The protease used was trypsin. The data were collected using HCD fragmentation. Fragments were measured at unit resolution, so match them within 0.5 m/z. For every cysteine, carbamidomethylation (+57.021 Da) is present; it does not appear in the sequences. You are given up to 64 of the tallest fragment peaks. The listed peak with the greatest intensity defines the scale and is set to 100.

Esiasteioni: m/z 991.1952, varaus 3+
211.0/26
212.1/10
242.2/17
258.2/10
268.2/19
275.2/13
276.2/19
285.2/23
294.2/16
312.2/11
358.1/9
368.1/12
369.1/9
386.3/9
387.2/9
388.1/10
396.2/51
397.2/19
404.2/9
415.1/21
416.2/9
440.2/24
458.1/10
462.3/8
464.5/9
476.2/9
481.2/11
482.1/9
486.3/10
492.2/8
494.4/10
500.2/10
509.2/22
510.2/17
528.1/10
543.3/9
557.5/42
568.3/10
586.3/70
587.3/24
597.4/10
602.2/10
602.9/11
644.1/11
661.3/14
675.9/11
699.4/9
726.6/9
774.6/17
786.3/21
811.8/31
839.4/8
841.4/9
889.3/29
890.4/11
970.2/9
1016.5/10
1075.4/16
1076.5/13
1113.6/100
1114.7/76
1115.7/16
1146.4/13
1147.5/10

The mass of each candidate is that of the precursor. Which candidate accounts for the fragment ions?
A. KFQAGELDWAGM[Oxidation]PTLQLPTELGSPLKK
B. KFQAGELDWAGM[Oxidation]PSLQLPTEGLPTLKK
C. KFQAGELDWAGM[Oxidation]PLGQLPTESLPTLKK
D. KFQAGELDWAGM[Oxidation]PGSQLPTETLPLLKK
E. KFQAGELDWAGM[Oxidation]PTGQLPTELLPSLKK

C fits best.

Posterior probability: 0.99
Fragment matches: 275.2 y(2), 388.1 y(3), 586.3 y(5), 699.4 y(6), 1016.5 y(9), 1113.6 y(10), 557.5 y(10)++, 811.8 y(15)++, 276.2 b(2), 404.2 b(3), 661.3 b(6), 889.3 b(8), 1075.4 b(9), 1146.4 b(10), 602.2 b(11)++, 675.9 b(12)++, 258.2 b(2)-H2O or y(2)-NH3, 509.2 y(14)+++ or y(9)++, 587.3 y(5) isotope, 890.4 b(8) isotope, 1076.5 b(9) isotope, 1114.7 y(10) isotope, 1147.5 b(10) isotope